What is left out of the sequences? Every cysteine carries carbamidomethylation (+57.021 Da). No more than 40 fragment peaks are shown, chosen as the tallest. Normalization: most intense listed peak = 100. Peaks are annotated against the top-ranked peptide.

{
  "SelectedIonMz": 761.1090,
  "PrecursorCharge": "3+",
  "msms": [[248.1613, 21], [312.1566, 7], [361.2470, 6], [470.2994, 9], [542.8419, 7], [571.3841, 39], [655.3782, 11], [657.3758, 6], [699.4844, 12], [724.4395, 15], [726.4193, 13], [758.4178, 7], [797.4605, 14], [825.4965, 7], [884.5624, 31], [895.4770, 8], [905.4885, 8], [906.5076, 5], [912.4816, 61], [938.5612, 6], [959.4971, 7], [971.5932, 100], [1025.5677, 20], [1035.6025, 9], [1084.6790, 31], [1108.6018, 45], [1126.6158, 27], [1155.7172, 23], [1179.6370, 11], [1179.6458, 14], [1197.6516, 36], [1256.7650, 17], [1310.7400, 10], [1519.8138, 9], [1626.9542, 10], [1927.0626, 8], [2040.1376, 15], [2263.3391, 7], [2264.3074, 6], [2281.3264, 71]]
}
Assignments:
mz,ion
248.1613,y2
361.2470,y3
571.3841,y5
699.4844,y6
884.5624,y8
971.5932,y9
1084.6790,y10
542.8419,y10²⁺
1155.7172,y11
1256.7650,y12
1626.9542,y16
1927.0626,y19
2040.1376,y20
470.2994,b4
655.3782,b6
726.4193,b7
797.4605,b8
912.4816,b9
1025.5677,b10
1126.6158,b11
1197.6516,b12
1310.7400,b13
1108.6018,b11-H2O
1179.6370,b12-H2O
2281.3264,p
Rank 1: KLLDNAAADLTAISGQKPLITK [secure]
Modified residues: none
Molecular formula: C101H177N27O32
Calculated mass: 2280.3053 Da
Precursor error: -0.1 ppm
Intensity explained: 84%
Bond coverage: 16 of 21
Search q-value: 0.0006
Source protein: Large ribosomal subunit protein uL5 (rplE, A0A0M7J699)
Position in protein: 48-69
Order not fixed by the main ion series: K1-L2, N5-A6, G15-Q16, P18-L19, T21-K22

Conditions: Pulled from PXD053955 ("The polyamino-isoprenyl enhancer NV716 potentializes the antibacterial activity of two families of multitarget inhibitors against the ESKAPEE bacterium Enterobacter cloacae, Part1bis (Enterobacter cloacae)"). Species sampled: Enterobacter cloacae. Sample details: strain: ATCC 23355; material: cell lysate; extract: streptavidin enrichment of click-labelled proteins. enzyme=trypsin. The experiment used Q Exactive Plus as its mass spectrometer. Fragment peaks have been charge-reduced to 1+ wherever their charge could be determined.